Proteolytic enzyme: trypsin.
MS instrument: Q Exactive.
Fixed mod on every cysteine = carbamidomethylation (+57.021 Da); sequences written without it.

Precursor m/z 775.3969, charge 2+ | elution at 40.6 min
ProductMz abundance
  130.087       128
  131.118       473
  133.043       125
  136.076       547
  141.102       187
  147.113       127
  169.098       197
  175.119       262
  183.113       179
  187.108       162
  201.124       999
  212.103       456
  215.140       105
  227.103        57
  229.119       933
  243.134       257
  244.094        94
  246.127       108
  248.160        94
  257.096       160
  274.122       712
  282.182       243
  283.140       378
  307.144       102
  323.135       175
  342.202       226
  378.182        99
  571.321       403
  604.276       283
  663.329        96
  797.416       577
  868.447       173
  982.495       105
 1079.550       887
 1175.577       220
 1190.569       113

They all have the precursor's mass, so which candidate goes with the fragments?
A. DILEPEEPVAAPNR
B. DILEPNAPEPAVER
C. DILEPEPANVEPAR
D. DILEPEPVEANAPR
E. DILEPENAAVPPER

B
Matched fragment ions of the b and y series: 5 for A, 8 for B, 6 for C, 5 for D and 5 for E.

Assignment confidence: high, 99%
Fragment matches: [(175.12, "y1 +R"), (571.32, "y5"), (797.42, "y7 +PE"), (868.45, "y8 +A"), (982.50, "y9 +N"), (1079.55, "y10 +P"), (229.12, "b2 +DI"), (342.20, "b3 +L"), (201.12, "a2"), (141.10, "int(AP-CO)"), (169.10, "int(AP)"), (212.10, "int(PN)"), (215.14, "int(LE-CO)"), (227.10, "int(EP)"), (243.13, "int(LE)"), (283.14, "int(PNA)")]